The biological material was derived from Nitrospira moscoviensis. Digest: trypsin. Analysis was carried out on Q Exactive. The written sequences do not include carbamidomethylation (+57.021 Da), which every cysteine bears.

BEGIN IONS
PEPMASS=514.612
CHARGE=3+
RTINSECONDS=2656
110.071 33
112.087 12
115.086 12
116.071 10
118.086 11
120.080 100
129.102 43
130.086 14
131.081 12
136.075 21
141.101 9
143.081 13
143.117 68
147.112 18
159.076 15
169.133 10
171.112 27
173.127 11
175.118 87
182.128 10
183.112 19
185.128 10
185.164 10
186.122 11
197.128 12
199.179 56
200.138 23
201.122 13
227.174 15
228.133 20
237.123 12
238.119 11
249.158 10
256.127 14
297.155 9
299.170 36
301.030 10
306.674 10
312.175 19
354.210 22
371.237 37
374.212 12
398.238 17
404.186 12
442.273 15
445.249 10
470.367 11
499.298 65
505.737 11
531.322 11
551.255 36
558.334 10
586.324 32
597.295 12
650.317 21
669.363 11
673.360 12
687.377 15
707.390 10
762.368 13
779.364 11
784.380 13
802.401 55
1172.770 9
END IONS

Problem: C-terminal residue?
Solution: That is arginine (R).

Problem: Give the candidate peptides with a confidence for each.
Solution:
- AVQVISAADTSGAPVR, 99%

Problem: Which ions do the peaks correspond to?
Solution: 112.087 [Imm-R-NH3] | 143.117 [a2] | 171.112 [b2] | 175.118 [y1] | 186.122 [y3 2+] | 299.170 [b3] | 354.210 [y3-NH3] | 371.237 [y3] | 398.238 [b4] | 442.273 [y4] | 499.298 [y5] | 586.324 [y6] | 669.363 [y7-H2O] | 687.377 [y7] | 784.380 [y8-H2O] | 802.401 [y8]
Likely co-fragmented peptide: KGQEATFEVFNDR, 3+, precursor 514.25. Ions: 404.186 [y3] | 551.255 [y4] | 650.317 [y5] | 779.364 [y6]